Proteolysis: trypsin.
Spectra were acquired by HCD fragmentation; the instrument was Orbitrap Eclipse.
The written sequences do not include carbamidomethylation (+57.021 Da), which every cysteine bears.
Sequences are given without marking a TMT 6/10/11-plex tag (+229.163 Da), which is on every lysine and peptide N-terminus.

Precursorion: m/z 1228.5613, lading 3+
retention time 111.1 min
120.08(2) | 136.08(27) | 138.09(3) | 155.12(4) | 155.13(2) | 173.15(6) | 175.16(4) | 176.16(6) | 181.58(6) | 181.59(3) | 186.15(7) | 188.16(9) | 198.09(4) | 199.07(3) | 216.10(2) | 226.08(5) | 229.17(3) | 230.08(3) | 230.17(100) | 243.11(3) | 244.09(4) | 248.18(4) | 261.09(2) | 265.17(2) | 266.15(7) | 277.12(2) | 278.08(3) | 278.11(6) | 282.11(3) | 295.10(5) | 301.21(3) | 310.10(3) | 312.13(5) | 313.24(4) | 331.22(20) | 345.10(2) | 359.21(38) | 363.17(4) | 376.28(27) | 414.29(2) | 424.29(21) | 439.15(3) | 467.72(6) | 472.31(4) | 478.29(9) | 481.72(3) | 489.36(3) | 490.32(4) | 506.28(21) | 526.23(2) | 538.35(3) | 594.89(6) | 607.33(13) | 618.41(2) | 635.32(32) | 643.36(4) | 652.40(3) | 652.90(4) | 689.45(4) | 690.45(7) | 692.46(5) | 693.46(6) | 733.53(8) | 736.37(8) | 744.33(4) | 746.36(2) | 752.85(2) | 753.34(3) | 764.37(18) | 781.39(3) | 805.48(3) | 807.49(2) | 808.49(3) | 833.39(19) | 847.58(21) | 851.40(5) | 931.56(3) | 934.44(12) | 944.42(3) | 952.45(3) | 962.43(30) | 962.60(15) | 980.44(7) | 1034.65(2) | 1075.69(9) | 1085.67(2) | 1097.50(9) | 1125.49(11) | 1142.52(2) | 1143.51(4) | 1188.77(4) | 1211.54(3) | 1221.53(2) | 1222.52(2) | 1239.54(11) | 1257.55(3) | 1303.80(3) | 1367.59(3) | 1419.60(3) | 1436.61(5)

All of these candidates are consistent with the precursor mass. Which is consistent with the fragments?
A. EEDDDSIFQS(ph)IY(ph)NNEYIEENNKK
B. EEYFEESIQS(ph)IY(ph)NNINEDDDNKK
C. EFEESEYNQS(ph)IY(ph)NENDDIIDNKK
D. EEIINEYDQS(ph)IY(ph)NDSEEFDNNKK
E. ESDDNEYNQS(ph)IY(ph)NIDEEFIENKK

C; EFEESEYNQS(ph)IY(ph)NENDDIIDNKK. The b and y ions that match come to 5 for A, 7 for B, 19 for C, 5 for D and 5 for E.

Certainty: almost certain
Fragment matches:
- 376.28: y1
- 733.53: y2
- 847.58: y3
- 424.29: y3^2
- 962.60: y4
- 1075.69: y5
- 538.35: y5^2
- 1188.77: y6
- 594.89: y6^2
- 1303.80: y7
- 652.40: y7^2
- 359.21: b1
- 506.28: b2
- 635.32: b3
- 764.37: b4
- 851.40: b5
- 980.44: b6
- 1143.51: b7
- 1257.55: b8
- 746.36: b4-18
- 833.39: b5-18
- 962.43: b6-18
- 1125.49: b7-18
- 1239.54: b8-18
- 1367.59: b9-18
- 331.22: a1
- 478.29: a2
- 607.33: a3
- 736.37: a4
- 952.45: a6
- 216.10: int NE-28
- 226.08: int NE-18
- 230.08: int ND
- 243.11: int NQ
- 244.09: int NE
- 277.12: int FE
- 278.11: int YN
- 345.10: int NDD
- 472.31: int NK
- 120.08: F immonium
- 136.08: Y immonium
- 230.17: cleaved tag
- 652.90: y7^2+i